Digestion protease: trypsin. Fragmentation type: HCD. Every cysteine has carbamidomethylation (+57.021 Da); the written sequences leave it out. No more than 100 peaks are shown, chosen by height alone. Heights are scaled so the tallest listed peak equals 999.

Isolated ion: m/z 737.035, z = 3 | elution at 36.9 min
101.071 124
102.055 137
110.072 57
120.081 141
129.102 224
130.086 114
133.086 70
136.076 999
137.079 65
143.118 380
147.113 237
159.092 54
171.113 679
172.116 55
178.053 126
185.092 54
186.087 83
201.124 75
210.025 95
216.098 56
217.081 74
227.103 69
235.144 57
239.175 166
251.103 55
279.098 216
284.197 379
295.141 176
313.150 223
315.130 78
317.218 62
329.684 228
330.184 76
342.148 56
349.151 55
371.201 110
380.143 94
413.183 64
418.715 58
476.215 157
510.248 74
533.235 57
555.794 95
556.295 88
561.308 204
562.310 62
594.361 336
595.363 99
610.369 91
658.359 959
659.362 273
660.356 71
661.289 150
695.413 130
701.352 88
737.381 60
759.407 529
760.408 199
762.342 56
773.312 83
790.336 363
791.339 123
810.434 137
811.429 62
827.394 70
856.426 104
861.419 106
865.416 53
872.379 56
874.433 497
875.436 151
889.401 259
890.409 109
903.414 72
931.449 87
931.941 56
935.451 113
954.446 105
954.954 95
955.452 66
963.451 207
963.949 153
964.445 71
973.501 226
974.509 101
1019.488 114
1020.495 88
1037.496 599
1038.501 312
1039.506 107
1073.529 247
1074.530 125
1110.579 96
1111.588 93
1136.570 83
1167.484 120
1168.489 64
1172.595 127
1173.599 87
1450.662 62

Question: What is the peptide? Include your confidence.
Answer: GLLPSQYGQEVYDTPPM[+15.9949]AVK (0.99)

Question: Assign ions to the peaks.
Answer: Imm-Q (101.07), Imm-E (102.06), y1-H2O (129.10), y1-NH3 (130.09), Imm-Y (136.08), Imm-Y+i (137.08), a2 (143.12), y1 (147.11), b2 (171.11), b2+i (172.12), PS internal (185.09), GQ internal (186.09), SQ internal (216.10), DT internal (217.08), YD-CO internal (251.10), YD internal (279.10), b3 (284.20), PSQ-H2O internal (295.14), PSQ internal (313.15), GQE internal (315.13), y3 (317.22), y6^2 (329.68), y6^2+i (330.18), PPM[+15.9949] internal (342.15), QYG internal (349.15), y7-H2O^2 (371.20), YDT internal (380.14), PPM[+15.9949]A internal (413.18), PSQY internal (476.22), y9-H2O^2 (510.25), PSQYG internal (533.24), y5 (561.31), y5+i (562.31), y6-CH4SO (594.36), y6-CH4SO+i (595.36), y6 (658.36), y6+i (659.36), PSQYGQ internal (661.29), y7-CH4SO (695.41), b7 (759.41), b7+i (760.41), y8-CH4SO (810.43), y8-H2O (856.43), y8 (874.43), y8+i (875.44), y17-CH4SO^2 (931.45), y17-H2O^2 (954.45), y17-H2O^2+i (954.95), y17-H2O^2+2i (955.45), y17^2 (963.45), y17^2+i (963.95), y17^2+2i (964.45), y9-CH4SO (973.50), y9-CH4SO+i (974.51), y9-H2O (1019.49), y9-H2O+i (1020.50), y9 (1037.50), y9+i (1038.50), y9+2i (1039.51), b10 (1073.53), b10+i (1074.53), y10 (1136.57), b11 (1172.60), b11+i (1173.60)